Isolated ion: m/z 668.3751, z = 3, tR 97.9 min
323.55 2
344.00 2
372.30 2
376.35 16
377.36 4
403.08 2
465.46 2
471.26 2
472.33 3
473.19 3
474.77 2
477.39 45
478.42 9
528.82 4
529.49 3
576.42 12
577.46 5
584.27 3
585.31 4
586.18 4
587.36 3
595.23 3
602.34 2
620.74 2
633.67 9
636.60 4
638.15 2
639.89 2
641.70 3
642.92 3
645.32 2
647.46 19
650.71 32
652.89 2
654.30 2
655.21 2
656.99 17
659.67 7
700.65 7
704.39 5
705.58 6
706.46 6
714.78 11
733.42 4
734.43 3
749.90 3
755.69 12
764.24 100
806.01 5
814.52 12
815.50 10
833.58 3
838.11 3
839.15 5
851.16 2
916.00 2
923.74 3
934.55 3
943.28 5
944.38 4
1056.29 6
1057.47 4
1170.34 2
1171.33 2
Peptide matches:
* (+229.16)-EVEIDQLNEQVTK(+229.16) (very high)
Theoretical neutral mass: 2002.0988 Da | Precursor error: +2.3 ppm | Backbone bonds with an ion: 7 of 12 | Protein match: A-kinase anchor protein 9 (AKAP9, Q99996) | Location: 2291-2303 | Organism: Homo sapiens | Residues whose order the peaks leave open: E1-Q6
Identified fragments: y1 376.35, y1 iso1 377.36, b6++ 472.33, y2 477.39, y2 iso1 478.42, b7++ 528.82, y3 576.42, y3 iso1 577.46, b9++ 650.71, y4 704.39, b10++ 714.78, b11++ 764.24, y5 833.58

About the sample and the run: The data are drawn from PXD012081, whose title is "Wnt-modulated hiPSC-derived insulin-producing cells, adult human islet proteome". The sample is from Homo sapiens. Experimental condition: run type: fraction series; material: hiPSC-derived pancreatic endocrine cells and adult pancreatic islets (mixed in TMT pool); extract: basic pH reversed-phase peptide fraction. The proteins underwent trypsin digestion. Instrument: Orbitrap Fusion; fragmentation: CID. Fragment tolerance: 0.5 m/z.